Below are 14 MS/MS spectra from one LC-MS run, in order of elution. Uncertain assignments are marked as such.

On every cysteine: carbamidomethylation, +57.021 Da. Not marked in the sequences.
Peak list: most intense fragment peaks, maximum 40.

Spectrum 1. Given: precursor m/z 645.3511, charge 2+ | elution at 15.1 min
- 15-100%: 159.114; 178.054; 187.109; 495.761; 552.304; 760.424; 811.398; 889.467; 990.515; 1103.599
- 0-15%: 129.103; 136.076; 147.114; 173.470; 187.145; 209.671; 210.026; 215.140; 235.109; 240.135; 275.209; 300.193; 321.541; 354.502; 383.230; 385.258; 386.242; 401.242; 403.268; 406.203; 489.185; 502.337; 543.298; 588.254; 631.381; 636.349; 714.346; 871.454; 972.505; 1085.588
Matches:
1. SVITEEEVQKK (confidence 0.99)
Calculated mass: 1288.6874 Da
Protein match: Isocitrate dehydrogenase [NADP] (icdA, Q1Q2X7)
Annotated peaks:
y(1)-H2O 129.103
y(1) 147.114
a(2) 159.114
b(2) 187.109
IT-CO internal 187.145
IT internal 215.140
y(2) 275.209
b(3) 300.193
b(4)-H2O 383.230
y(3)-H2O 385.258
y(3)-NH3 386.242
b(4) 401.242
y(3) 403.268
TEEE internal 489.185
y(8) 2+ 495.761
y(4) 502.337
y(9)-H2O 2+ 543.298
y(9) 2+ 552.304
y(5) 631.381
precursor-H2O 2+ 636.349
y(6) 760.424
y(7)-H2O 871.454
y(7) 889.467
y(8)-H2O 972.505
y(8) 990.515
y(9)-H2O 1085.588
y(9) 1103.599

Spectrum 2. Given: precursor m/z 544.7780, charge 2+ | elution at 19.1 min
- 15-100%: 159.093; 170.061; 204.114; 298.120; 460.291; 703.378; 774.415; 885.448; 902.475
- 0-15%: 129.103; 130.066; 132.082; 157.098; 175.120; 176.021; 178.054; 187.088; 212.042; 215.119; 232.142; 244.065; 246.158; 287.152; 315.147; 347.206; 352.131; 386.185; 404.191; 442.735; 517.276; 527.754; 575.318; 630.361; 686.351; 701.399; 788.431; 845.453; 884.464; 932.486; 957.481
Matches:
1. WQAQDITAR (confidence 0.99)
Calculated mass: 1087.5411 Da
Protein match: Small ribosomal subunit protein uS2 (rpsB, Q1Q2J5)
Annotated peaks:
imm. W 159.093
y(1) 175.120
y(2) 246.158
a(2) 287.152
b(2)-NH3 298.120
b(2) 315.147
y(3) 347.206
b(3) 386.185
y(8)-H2O 2+ 442.735
y(4) 460.291
y(5) 575.318
y(6)-NH3 686.351
y(6) 703.378
y(7) 774.415
y(8)-H2O 884.464
y(8)-NH3 885.448
y(8) 902.475
Likely interfering peptide: GVSGSAILGDGR, 2+, precursor 544.79. Ions: b(2) 157.098, y(2) 232.142, y(4) 404.191, y(5) 517.276, y(6) 630.361, y(7) 701.399, y(8) 788.431, y(9) 845.453, y(10) 932.486

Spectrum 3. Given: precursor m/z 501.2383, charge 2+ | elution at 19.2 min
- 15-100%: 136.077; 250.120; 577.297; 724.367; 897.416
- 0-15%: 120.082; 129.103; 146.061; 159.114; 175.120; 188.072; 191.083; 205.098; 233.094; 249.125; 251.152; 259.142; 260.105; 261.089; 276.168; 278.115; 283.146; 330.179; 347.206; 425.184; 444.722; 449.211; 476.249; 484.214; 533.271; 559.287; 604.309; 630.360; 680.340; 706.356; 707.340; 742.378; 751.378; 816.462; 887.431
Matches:
1. NYFTEATR (confidence 0.99)
Calculated mass: 1000.4614 Da
Annotated peaks:
imm. F 120.082
imm. Y 136.077
y(1) 175.120
FT internal 249.125
a(2) 250.120
y(2)-NH3 259.142
b(2)-H2O 260.105
b(2)-NH3 261.089
y(2) 276.168
b(2) 278.115
y(3)-NH3 330.179
y(3) 347.206
b(3) 425.184
y(4) 476.249
y(5)-H2O 559.287
y(5) 577.297
y(6)-H2O 706.356
y(6)-NH3 707.340
y(6) 724.367
y(7) 887.431

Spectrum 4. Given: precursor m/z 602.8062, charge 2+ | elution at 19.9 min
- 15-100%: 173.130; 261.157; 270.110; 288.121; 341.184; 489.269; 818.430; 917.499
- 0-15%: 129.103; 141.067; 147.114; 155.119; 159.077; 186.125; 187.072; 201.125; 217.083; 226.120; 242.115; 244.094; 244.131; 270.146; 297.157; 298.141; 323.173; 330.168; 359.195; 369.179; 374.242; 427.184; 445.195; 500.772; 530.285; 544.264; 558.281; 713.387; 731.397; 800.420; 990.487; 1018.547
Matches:
1. ADTVSELDINK (confidence 0.99)
Calculated mass: 1203.5983 Da
Protein match: RNA polymerase alpha subunit C-terminal domain-containing protein (KsCSTR_05280, Q1Q053)
Annotated peaks:
y(1)-H2O 129.103
y(1) 147.114
a(2) 159.077
TV-CO internal 173.130
b(2) 187.072
TV internal 201.125
DT internal 217.083
y(2)-NH3 244.131
y(2) 261.157
b(3)-H2O 270.110
b(3) 288.121
SEL internal 330.168
b(4)-H2O 369.179
y(3) 374.242
SELD internal 445.195
y(4) 489.269
y(9)-H2O 2+ 500.772
y(10)-H2O 2+ 558.281
y(6)-H2O 713.387
y(6) 731.397
y(7)-H2O 800.420
y(7) 818.430
y(8) 917.499
y(9) 1018.547

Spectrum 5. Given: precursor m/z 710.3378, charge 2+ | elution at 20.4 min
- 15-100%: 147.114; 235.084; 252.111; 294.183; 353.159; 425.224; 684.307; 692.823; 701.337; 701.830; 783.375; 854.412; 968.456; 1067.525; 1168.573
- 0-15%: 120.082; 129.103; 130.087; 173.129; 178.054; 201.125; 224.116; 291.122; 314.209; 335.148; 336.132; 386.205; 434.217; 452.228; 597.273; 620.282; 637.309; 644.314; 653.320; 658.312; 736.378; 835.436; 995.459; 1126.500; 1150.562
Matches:
1. NHTVNAVSGDMFK (confidence 0.99)
Calculated mass: 1418.6612 Da
Annotated peaks:
imm. F 120.082
y(1)-H2O 129.103
y(1)-NH3 130.087
y(1) 147.114
TV-CO internal 173.129
TV internal 201.125
a(2) 224.116
b(2)-NH3 235.084
b(2) 252.111
y(2) 294.183
b(3)-H2O 335.148
b(3)-NH3 336.132
b(3) 353.159
TVNA internal 386.205
y(3) 425.224
b(4)-H2O 434.217
b(4) 452.228
y(5) 597.273
b(6)-NH3 620.282
b(6) 637.309
y(12)-H2O 2+ 644.314
y(12) 2+ 653.320
y(6) 684.307
precursor-H2O 2+ 701.337
precursor-NH3 2+ 701.830
b(7) 736.378
y(7) 783.375
y(8) 854.412
y(9) 968.456
b(10) 995.459
y(10) 1067.525
b(11) 1126.500
y(11)-H2O 1150.562
y(11) 1168.573

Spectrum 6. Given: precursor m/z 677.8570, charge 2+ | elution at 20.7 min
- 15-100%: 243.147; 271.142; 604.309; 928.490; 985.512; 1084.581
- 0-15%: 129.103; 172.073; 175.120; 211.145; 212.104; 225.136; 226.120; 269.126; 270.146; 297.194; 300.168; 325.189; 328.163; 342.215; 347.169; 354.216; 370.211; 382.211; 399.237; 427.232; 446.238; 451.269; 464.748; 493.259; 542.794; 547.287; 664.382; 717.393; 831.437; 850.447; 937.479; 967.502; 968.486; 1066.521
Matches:
1. GGGVVGPNLGTVGDR (confidence 0.99)
Calculated mass: 1353.7001 Da
Annotated peaks:
b(3) 172.073
y(1) 175.120
PN internal 212.104
a(4) 243.147
GPN internal 269.126
b(4) 271.142
PNL internal 325.189
a(5) 342.215
y(3) 347.169
b(5) 370.211
GPNL internal 382.211
a(6) 399.237
b(6) 427.232
y(4) 446.238
y(9) 2+ 464.748
y(10) 2+ 493.259
y(11) 2+ 542.794
y(5) 547.287
y(6) 604.309
y(7) 717.393
y(8) 831.437
y(9) 928.490
y(10)-H2O 967.502
y(10)-NH3 968.486
y(10) 985.512
y(11) 1084.581

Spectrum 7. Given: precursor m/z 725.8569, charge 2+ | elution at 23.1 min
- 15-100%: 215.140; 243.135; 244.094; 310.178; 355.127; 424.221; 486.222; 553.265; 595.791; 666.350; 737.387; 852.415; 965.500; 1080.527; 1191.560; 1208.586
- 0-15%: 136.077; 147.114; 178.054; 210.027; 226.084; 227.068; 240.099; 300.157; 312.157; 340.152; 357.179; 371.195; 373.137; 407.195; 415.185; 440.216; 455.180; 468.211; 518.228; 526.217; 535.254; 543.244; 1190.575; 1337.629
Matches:
1. LEQDIDAIENYK (confidence 0.99)
Calculated mass: 1449.6987 Da
Annotated peaks:
imm. Y 136.077
y(1) 147.114
a(2) 215.140
b(2) 243.135
QD internal 244.094
IDA internal 300.157
y(2) 310.178
EQD-H2O internal 355.127
QDI internal 357.179
b(3) 371.195
EQD internal 373.137
y(3)-NH3 407.195
DIDA internal 415.185
y(3) 424.221
b(4)-H2O 468.211
b(4) 486.222
y(4)-H2O 535.254
y(4) 553.265
y(10)-H2O 2+ 595.791
y(5) 666.350
y(6) 737.387
y(7) 852.415
y(8) 965.500
y(9) 1080.527
y(10)-H2O 1190.575
y(10)-NH3 1191.560
y(10) 1208.586
y(11) 1337.629

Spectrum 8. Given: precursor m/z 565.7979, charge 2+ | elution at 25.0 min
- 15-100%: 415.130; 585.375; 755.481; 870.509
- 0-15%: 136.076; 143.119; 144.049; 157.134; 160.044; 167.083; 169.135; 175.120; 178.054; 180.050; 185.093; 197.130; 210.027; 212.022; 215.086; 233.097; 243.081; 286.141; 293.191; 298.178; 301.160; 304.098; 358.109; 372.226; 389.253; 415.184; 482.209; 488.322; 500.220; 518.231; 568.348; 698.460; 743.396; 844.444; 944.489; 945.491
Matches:
1. EMDGLPVTIR (confidence 0.99)
Calculated mass: 1129.5801 Da
Protein match: Pyruvate, phosphate dikinase (ppsA, Q1Q177)
Annotated peaks:
PV-CO internal 169.135
y(1) 175.120
PV internal 197.130
a(2) 233.097
b(2)-H2O 243.081
DGL internal 286.141
y(5) 2+ 293.191
PVT internal 298.178
MDG internal 304.098
b(3)-H2O 358.109
y(3)-NH3 372.226
y(3) 389.253
b(4)-H2O 415.130
y(4) 488.322
y(5)-NH3 568.348
y(5) 585.375
y(6) 698.460
y(7) 755.481
y(8) 870.509

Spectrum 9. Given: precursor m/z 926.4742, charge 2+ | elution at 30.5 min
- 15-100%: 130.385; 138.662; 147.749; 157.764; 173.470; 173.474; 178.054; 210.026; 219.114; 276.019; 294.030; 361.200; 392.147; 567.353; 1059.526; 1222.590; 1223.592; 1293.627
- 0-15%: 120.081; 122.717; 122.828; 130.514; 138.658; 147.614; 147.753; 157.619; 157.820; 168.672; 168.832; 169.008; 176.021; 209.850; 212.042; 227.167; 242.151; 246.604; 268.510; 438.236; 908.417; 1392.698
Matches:
1. AFLQVAYPVSVNSDWR (confidence 0.90)
Calculated mass: 1850.9315 Da
Protein match: Ion-translocating oxidoreductase complex subunit D (rfnD, Q1Q5X4)
Annotated peaks:
imm. F 120.081
b(2) 219.114
y(2) 361.200
y(9) 1059.526
y(10) 1222.590
y(10) 13C 1223.592
y(11) 1293.627
y(12) 1392.698

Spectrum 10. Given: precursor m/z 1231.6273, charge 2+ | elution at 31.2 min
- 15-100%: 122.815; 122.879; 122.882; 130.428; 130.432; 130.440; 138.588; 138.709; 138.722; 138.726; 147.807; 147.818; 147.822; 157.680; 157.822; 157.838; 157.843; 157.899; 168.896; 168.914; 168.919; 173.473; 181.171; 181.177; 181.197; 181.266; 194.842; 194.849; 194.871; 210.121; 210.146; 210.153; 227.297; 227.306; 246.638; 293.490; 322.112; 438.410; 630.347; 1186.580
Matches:
1. GQTAEVTVYLITPEGCLPISGEK (confidence 0.60)
Annotated peaks:
y(6) 630.347
y(11) 1186.580

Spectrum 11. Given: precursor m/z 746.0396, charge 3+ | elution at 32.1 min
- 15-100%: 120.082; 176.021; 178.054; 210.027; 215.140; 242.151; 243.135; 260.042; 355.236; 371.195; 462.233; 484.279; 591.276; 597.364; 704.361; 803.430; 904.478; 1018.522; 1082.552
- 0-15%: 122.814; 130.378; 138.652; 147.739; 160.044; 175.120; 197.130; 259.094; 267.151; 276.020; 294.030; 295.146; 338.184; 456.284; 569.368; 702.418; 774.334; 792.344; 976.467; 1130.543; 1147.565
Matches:
1. ELEEQYLALENTVLETGER (confidence 0.99)
Calculated mass: 2235.0907 Da
Protein match: RNA polymerase sigma factor SigA (rpoD, Q1PW65)
Annotated peaks:
y(1) 175.120
a(2) 215.140
b(2) 243.135
EE internal 259.094
y(4) 462.233
y(5) 591.276
y(6) 704.361
b(6)-H2O 774.334
b(6) 792.344
y(7) 803.430
y(8) 904.478
b(8) 976.467
y(9) 1018.522
y(10)-NH3 1130.543
y(10) 1147.565

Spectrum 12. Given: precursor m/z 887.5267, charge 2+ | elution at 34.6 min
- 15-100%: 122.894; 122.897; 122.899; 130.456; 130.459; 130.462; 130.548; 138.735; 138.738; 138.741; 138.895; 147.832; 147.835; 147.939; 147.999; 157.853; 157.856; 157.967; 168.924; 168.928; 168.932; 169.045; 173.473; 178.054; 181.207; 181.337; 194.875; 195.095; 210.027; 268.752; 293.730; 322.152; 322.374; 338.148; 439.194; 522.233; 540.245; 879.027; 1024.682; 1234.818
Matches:
1. EAHTTPIPILINTLLK (confidence 0.90)
Calculated mass: 1773.0400 Da
Annotated peaks:
b(3) 338.148
b(4) 439.194
b(5)-H2O 522.233
b(5) 540.245
y(9) 1024.682
y(11) 1234.818

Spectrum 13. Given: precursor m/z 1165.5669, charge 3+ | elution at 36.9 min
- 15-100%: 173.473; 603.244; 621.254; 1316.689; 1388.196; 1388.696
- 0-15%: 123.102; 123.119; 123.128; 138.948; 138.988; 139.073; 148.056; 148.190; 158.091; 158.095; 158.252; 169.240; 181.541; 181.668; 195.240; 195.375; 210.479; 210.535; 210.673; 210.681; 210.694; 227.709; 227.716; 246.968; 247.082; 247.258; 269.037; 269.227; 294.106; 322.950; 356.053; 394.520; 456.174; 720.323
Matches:
1. DDVGSFVPEYIDNEILEKDPFQVLDQEGVGK (confidence 0.60)
Annotated peaks:
b(5)-H2O 456.174
b(6)-H2O 603.244
b(6) 621.254
b(7) 720.323
y(12) 1316.689
y(24) 2+ 1388.196

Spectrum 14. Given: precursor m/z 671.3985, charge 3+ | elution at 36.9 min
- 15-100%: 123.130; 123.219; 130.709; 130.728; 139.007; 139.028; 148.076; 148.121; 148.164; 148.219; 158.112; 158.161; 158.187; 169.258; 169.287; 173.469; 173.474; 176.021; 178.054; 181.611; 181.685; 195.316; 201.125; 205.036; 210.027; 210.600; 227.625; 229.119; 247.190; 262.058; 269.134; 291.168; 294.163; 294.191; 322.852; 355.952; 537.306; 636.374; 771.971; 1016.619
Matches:
1. DILQGIIKDPGLLVFVSGK (confidence 0.90)
Calculated mass: 2011.1718 Da
Annotated peaks:
a(2) 201.125
b(2) 229.119
y(3) 291.168
y(5) 537.306
y(6) 636.374
y(15) 2+ 771.971
y(10) 1016.619

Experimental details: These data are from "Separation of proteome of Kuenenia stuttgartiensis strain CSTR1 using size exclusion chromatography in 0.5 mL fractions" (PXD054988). Sample: Candidatus Kuenenia stuttgartensis. Cell extract of the anammox bacterium Kuenenia stuttgartiensis strain CSTR1 was separated by size exclusion chromatography into 0.5 mL fractions. Each fraction and the crude extract were analysed by shotgun proteomics to map protein elution profiles. French press lysis, SEC (Superdex 200, 100 mM ammonium bicarbonate), GAPDH internal standard, DTT/IAA, trypsin digestion, C18 desalting, nano-LC-MS/MS on Orbitrap Fusion, 60 min gradient. Conditions of this sample: run type: fraction series; strain: CSTR1; material: cell extract; extract: size exclusion fraction F4 (0.5 mL); fraction: F4. Protease for the digest: trypsin. Data were collected with HCD fragmentation on Orbitrap Fusion.